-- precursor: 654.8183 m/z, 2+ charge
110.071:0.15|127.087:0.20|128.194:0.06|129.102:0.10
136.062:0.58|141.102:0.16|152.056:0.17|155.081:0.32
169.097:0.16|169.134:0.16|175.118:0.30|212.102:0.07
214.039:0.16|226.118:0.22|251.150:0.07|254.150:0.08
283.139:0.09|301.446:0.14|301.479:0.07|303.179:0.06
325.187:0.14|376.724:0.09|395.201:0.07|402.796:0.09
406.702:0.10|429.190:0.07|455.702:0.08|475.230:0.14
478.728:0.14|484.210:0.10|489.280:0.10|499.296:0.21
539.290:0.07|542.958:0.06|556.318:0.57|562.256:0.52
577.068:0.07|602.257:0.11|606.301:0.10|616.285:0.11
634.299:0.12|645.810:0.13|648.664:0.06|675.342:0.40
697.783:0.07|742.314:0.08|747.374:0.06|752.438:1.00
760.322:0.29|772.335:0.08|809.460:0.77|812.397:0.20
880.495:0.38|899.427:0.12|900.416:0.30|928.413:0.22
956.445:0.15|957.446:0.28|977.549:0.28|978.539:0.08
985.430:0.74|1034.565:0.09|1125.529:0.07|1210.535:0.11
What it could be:
1) [Gln->pyro-Glu]-QAGLGSHLSGNER	99%
PTMs: cyclisation to pyroglutamate on the N-terminus
Molecular formula: C53H85N19O20
Monoisotopic mass: 1307.6218 Da
Error: +0.2 ppm
Explained intensity: 23%
Cleavages seen: 6 of 12
Measured neutral mass: 1307.622 Da
Order taken from the database: Q1-L4, S9-E12
Interpreted peaks:
110.071:0.15 (imm H)|127.087:0.20 (none)|128.194:0.06 (none)|129.102:0.10 (none)
136.062:0.58 (none)|141.102:0.16 (none)|152.056:0.17 (none)|155.081:0.32 (a(2))
169.097:0.16 (none)|169.134:0.16 (none)|175.118:0.30 (y(1))|212.102:0.07 (a(3))
214.039:0.16 (none)|226.118:0.22 (none)|251.150:0.07 (none)|254.150:0.08 (none)
283.139:0.09 (none)|301.446:0.14 (none)|301.479:0.07 (none)|303.179:0.06 (none)
325.187:0.14 (none)|376.724:0.09 (none)|395.201:0.07 (LGSH internal)|402.796:0.09 (none)
406.702:0.10 (y(7)^2)|429.190:0.07 (none)|455.702:0.08 (none)|475.230:0.14 (none)
478.728:0.14 (y(9)^2)|484.210:0.10 (none)|489.280:0.10 (none)|499.296:0.21 (none)
539.290:0.07 (none)|542.958:0.06 (none)|556.318:0.57 (none)|562.256:0.52 (y(5))
577.068:0.07 (none)|602.257:0.11 (none)|606.301:0.10 (none)|616.285:0.11 (b(7)-H2O)
634.299:0.12 (none)|645.810:0.13 (prec-H2O^2)|648.664:0.06 (none)|675.342:0.40 (y(6))
697.783:0.07 (none)|742.314:0.08 (none)|747.374:0.06 (b(8))|752.438:1.00 (none)
760.322:0.29 (none)|772.335:0.08 (none)|809.460:0.77 (none)|812.397:0.20 (y(7))
880.495:0.38 (none)|899.427:0.12 (y(8))|900.416:0.30 (none)|928.413:0.22 (none)
956.445:0.15 (y(9))|957.446:0.28 (none)|977.549:0.28 (none)|978.539:0.08 (none)
985.430:0.74 (none)|1034.565:0.09 (none)|1125.529:0.07 (none)|1210.535:0.11 (none)
Likely co-fragmented peptide: SGDRGETGPAGPAGPVGPVGAR [z=3] - 303.179 [y(3)] | 499.296 [y(5)] | 556.318 [y(6)] | 752.438 [y(8)] | 760.322 [b(8)] | 809.460 [y(9)] | 880.495 [y(10)] | 928.413 [b(10)] | 977.549 [y(11)] | 985.430 [b(11)] | 1034.565 [y(12)] | 1210.535 [b(14)]

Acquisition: Sample origin: Sus scrofa domesticus. Proteins were digested with trypsin. The fragmentation method was HCD, and the measurements were made on Q Exactive HF.